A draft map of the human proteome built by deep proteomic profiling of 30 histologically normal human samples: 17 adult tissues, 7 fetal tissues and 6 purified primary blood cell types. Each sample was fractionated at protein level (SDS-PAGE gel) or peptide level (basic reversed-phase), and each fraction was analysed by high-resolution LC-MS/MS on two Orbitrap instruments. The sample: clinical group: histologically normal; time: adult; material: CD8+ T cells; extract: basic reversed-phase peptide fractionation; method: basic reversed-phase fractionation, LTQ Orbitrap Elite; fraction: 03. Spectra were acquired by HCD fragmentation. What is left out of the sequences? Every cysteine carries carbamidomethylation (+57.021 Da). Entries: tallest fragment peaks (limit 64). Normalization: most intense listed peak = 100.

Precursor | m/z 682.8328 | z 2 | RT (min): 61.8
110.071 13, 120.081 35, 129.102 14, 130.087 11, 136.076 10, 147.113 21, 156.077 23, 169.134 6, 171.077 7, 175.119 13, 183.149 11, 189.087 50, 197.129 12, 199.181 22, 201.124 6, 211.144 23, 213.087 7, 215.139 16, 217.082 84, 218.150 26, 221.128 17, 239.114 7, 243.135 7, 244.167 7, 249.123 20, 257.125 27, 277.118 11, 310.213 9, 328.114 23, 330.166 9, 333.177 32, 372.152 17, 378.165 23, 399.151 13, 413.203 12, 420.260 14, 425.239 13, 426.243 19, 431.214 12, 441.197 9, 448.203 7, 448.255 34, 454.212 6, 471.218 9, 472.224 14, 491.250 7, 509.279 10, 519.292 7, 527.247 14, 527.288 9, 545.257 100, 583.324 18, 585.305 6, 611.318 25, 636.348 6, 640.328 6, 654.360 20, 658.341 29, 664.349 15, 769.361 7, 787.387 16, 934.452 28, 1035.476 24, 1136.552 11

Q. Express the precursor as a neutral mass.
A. Multiplying (m/z − 1.00728) by 2 gives a neutral mass of 1363.651 Da.

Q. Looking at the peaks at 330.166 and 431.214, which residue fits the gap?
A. Here the gap is 101.048, a match for threonine (T) with its residue mass of 101.048.

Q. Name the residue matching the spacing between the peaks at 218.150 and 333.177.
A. gap=115.027; residue=asparagine (N) with deamidation; residue mass=115.027

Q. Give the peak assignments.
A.
147.113 → y1 +K
218.150 → y2 +A
333.177 → y3 +N(deam)
448.203 → y4 +D
545.257 → y5 +P
658.341 → y6 +L
787.387 → y7 +E
934.452 → y8 +F
217.082 → b2 +SE
330.166 → b3 +I
431.214 → b4 +T
129.102 → y1-H2O
130.087 → y1-NH3
201.124 → y2-NH3
527.247 → y5-H2O
640.328 → y6-H2O
413.203 → b4-H2O
189.087 → a2
183.149 → int(LP-CO)
197.129 → int(IT-H2O)
211.144 → int(LP)
213.087 → int(PD)
215.139 → int(IT)
221.128 → int(TF-CO)
243.135 → int(EI)
249.123 → int(TF)
277.118 → int(FE)
328.114 → int(PDN(deam))
378.165 → int(TFE)
399.151 → int(PDN(deam)A)
441.197 → int(LPDN(deam))
491.250 → int(EITF)
120.081 → imm(F)

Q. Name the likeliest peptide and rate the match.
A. SEITFELPDN(deam)AK (near certain)

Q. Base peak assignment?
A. For m/z 545.257, the assignment is y5: the last 5 residues (PDNAK), charge 1+.

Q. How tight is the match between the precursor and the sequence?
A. Error in ppm: +0.2 (calculated m/z 682.8326).

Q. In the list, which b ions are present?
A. b2, b3 and b4.